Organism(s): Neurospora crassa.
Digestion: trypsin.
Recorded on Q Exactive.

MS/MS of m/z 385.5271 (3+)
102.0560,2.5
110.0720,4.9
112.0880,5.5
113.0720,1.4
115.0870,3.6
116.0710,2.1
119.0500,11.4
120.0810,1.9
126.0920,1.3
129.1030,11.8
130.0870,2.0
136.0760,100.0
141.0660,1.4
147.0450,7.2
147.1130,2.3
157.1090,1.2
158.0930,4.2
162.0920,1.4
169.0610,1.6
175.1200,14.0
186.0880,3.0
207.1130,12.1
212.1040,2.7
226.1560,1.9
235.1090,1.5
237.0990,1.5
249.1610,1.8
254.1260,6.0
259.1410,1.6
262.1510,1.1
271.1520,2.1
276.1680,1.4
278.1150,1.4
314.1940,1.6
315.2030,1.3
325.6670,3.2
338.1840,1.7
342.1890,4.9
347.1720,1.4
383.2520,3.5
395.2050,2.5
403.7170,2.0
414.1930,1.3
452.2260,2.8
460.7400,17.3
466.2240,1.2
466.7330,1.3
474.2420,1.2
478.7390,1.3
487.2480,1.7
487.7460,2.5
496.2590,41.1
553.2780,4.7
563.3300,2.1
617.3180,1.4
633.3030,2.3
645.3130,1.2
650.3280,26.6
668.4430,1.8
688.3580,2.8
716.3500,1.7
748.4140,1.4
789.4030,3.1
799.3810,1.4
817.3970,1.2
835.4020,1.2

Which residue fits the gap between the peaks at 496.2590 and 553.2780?
The step is 57.0190; glycine (G) has residue mass 57.0215 and matches it.

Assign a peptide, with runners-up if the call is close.
* YANRPGGYTR	99%

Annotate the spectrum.
112.09 -> immonium R-NH3, 136.08 -> immonium Y, 157.11 -> y1-H2O, 158.09 -> y1-NH3, 175.12 -> y1, 186.09 -> int. AN, 207.11 -> a2, 212.10 -> int. PGG, 235.11 -> b2, 259.14 -> y2-NH3, 271.15 -> int. NR, 276.17 -> y2, 278.12 -> int. GGY, 325.67 -> y6(2+), 342.19 -> int. ANR, 395.21 -> y7-NH3(2+), 403.72 -> y7(2+), 452.23 -> y8-NH3(2+), 460.74 -> y8(2+), 487.25 -> b4-H2O, 487.75 -> y9-NH3(2+), 496.26 -> y4, 553.28 -> y5, 633.30 -> y6-NH3, 650.33 -> y6, 688.36 -> a7, 716.35 -> b7, 789.40 -> y7-NH3

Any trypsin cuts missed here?
None were missed.

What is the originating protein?
Large ribosomal subunit protein bL17m (mrpl8, Q1K8C8), residues 89 to 98.